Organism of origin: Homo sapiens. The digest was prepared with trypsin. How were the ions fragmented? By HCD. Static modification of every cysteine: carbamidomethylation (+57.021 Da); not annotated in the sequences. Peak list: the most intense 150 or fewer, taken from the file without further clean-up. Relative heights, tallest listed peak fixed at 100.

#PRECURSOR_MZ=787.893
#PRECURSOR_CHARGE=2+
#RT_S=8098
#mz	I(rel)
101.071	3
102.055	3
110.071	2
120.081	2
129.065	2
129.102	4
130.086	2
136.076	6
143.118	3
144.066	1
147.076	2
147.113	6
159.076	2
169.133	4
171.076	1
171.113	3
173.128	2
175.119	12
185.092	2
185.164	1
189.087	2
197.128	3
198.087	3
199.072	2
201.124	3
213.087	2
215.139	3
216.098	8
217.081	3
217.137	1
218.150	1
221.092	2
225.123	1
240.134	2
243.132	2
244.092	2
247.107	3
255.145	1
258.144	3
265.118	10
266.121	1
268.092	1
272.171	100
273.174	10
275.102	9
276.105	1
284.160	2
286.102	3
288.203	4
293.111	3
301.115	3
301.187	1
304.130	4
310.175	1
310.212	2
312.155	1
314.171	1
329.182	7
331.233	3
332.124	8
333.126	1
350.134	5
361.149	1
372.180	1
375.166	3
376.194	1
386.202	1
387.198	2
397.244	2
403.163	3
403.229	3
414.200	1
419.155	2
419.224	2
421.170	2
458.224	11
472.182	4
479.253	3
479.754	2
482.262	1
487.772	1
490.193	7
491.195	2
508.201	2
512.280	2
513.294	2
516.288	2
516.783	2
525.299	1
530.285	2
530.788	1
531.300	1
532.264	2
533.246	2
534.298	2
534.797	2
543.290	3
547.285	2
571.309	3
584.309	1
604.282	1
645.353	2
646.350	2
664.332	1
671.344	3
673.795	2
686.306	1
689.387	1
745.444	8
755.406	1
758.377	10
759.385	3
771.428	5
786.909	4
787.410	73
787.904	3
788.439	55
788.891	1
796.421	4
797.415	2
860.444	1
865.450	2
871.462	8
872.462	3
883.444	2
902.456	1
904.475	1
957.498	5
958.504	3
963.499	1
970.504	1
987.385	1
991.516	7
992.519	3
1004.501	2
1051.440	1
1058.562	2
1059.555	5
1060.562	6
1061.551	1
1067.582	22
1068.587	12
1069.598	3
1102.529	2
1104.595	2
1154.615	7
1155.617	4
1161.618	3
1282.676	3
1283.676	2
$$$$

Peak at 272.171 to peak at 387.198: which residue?
Between the peaks lies a gap of 115.027, matching aspartate (D), for which the residue mass is 115.027.

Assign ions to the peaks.
101.071 is Imm-Q, 102.055 is a1, 129.065 is int GA, 136.076 is Imm-Y, 159.076 is int AS, 169.133 is int PV-CO, 173.128 is int LS-CO, 175.119 is y1, 185.092 is int SP, 197.128 is int PV, 198.087 is int SQ-H2O, 201.124 is int LS, 213.087 is int DP, 216.098 is int SQ, 221.092 is int YG, 255.145 is y2-NH3, 265.118 is a2, 266.121 is a2 iso1, 272.171 is y2, 273.174 is y2 iso1, 275.102 is b2-H2O, 276.105 is b2-H2O iso1, 284.160 is int SPV, 293.111 is b2, 310.212 is int PVL, 312.155 is int VDP, 329.182 is int LSQ, 332.124 is b3-H2O, 333.126 is b3-H2O iso1, 350.134 is b3, 386.202 is int LSQG, 387.198 is y3, 397.244 is int SPVL, 403.163 is b4-H2O, 421.170 is b4, 490.193 is b5-H2O, 491.195 is b5-H2O iso1, 508.201 is b5, 525.299 is int PVLSQ, 534.298 is y10²⁺, 534.797 is y10²⁺ iso1, 543.290 is y5, 671.344 is y6, 686.306 is b7-H2O, 758.377 is y7, 759.385 is y7 iso1, 871.462 is y8, 872.462 is y8 iso1, 1067.582 is y10, 1068.587 is y10 iso1, 1069.598 is y10 iso2, 1154.615 is y11, 1155.617 is y11 iso1, 1282.676 is y13, 1283.676 is y13 iso1

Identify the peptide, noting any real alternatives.
#1 EYGASPVLSQGVDPR (near certain)

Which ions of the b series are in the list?
b2, b3, b4 and b5.

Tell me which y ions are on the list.
y1, y2, y3, y5, y6, y7, y8, y10, y11 and y13.

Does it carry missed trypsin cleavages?
No missed cleavages.

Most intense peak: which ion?
What appears at m/z 272.171 is y2, namely the last 2 residues (PR), charge 1+.